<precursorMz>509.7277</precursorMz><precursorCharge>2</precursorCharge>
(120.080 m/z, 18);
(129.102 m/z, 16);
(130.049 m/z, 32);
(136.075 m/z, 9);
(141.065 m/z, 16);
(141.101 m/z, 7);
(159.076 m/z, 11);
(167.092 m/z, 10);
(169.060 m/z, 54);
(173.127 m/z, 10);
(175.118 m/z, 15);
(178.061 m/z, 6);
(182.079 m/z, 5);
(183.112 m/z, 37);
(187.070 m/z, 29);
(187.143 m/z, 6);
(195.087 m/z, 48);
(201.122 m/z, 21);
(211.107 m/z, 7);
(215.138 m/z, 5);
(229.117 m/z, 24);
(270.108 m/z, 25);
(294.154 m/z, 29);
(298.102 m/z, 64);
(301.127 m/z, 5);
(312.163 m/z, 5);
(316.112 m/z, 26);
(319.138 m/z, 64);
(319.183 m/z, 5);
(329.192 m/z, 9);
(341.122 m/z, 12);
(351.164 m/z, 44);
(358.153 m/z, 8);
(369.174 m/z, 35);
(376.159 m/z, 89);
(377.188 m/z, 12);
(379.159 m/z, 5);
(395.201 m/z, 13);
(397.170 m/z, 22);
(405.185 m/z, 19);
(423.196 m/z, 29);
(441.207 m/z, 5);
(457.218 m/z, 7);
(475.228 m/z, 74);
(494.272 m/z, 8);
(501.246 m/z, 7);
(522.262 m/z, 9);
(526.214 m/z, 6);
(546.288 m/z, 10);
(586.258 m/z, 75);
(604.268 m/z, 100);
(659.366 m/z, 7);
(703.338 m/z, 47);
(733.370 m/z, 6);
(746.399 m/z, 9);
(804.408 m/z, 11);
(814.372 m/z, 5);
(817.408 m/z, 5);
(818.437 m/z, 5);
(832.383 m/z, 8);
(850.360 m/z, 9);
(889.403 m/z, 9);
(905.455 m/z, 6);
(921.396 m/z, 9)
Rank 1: EGEVEVGHY
Confidence in the match: 99%
Theoretical neutral mass: 1017.4403 Da; Mass error: +0.5 ppm; Explained intensity: 65%; Bond coverage: 8 of 8
Matched peaks: {"136.075": "Y immonium", "159.076": "a(2)+", "167.092": "int(GH-CO)", "169.060": "b(2)-H2O+", "182.079": "y(1)+", "187.070": "b(2)+", "195.087": "int(GH)", "201.122": "int(EV-CO)", "211.107": "int(EV-H2O)", "229.117": "int(EV)", "294.154": "int(VGH)", "298.102": "b(3)-H2O+", "301.127": "y(2)-H2O+", "316.112": "b(3)+", "319.138": "y(2)+", "376.159": "y(3)+", "397.170": "b(4)-H2O+", "423.196": "int(EVGH)", "457.218": "y(4)-H2O+", "475.228": "y(4)+", "526.214": "b(5)-H2O+", "586.258": "y(5)-H2O+", "604.268": "y(5)+", "703.338": "y(6)+", "814.372": "y(7)-H2O+", "832.383": "y(7)+", "889.403": "y(8)+"}

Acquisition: Derived from Caenorhabditis elegans. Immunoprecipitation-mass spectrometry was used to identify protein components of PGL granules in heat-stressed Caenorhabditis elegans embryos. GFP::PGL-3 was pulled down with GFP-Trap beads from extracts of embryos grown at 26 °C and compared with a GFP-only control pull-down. Recorded for this sample: material: embryos; treatment: heat stress (26 °C); extract: GFP-Trap immunoprecipitation. enzyme=trypsin. Acquisition details: instrument Orbitrap Exploris 480, fragmentation HCD.